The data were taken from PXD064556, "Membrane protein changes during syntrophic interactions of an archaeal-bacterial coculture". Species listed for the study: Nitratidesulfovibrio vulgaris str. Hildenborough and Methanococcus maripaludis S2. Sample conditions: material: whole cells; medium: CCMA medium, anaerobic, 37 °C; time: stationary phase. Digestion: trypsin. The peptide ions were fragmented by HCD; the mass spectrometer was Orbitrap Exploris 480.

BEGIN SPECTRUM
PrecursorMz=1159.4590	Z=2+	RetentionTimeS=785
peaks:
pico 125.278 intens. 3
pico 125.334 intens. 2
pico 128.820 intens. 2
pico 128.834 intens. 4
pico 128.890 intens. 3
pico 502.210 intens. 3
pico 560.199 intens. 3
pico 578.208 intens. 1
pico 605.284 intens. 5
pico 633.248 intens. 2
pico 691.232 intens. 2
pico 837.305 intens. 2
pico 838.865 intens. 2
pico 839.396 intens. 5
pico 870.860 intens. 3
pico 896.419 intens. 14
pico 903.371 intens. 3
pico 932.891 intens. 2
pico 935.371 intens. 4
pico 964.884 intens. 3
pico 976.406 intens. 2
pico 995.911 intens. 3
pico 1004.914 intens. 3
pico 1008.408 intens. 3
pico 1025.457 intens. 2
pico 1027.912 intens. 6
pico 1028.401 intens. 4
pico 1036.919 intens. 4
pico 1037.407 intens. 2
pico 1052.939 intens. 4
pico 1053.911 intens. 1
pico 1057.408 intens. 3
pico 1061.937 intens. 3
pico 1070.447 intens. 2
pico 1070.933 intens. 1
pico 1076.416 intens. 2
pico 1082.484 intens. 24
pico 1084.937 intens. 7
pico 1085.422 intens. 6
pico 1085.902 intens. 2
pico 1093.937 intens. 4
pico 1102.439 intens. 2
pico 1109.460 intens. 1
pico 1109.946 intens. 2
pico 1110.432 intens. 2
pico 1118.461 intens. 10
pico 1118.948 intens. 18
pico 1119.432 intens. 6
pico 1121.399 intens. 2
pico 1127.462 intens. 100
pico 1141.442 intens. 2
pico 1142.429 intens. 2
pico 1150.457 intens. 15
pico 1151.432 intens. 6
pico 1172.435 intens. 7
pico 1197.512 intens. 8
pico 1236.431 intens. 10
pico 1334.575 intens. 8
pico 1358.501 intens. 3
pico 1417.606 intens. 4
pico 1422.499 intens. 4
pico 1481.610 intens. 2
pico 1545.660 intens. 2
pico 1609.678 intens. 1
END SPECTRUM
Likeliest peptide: GGMGSGMMQM[Oxidation]HDGEGPHRGQNM (very strong)
Formula: C88H140N32O32S5 | Explained intensity: 74% | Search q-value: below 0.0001 | Taxon: Nitratidesulfovibrio vulgaris | Measured neutral mass: 2316.903 Da | Order not shown by the fragments: G6-M7, P16-H17, G19-Q20
Ion assignments:
b7-H2O: 560.199
b7: 578.208
y5: 605.284
b8-H2O: 691.232
b9: 837.305
y7: 839.396
y15 2+: 870.860
y8: 896.419
y17-CH4SO 2+: 932.891
b18 2+: 935.371
y17 2+: 964.884
y18-CH4SO 2+: 976.406
y19-CH4SO 2+: 1004.914
y18 2+: 1008.408
y9: 1025.457
b20 2+: 1027.912
y19-NH3 2+: 1028.401
y19 2+: 1036.919
b11-CH4SO: 1057.408
b21-NH3 2+: 1076.416
y10: 1082.484
b21 2+: 1084.937
y20-NH3 2+: 1093.937
y20 2+: 1102.439
b11: 1121.399
precursor-CH4SO 2+: 1127.462
precursor-H2O 2+: 1150.457
b12-CH4SO: 1172.435
y11: 1197.512
b12: 1236.431
y12: 1334.575
b14-CH4SO: 1358.501
y13-CH4SO: 1417.606
b14: 1422.499
y13: 1481.610
y14-CH4SO: 1545.660
y14: 1609.678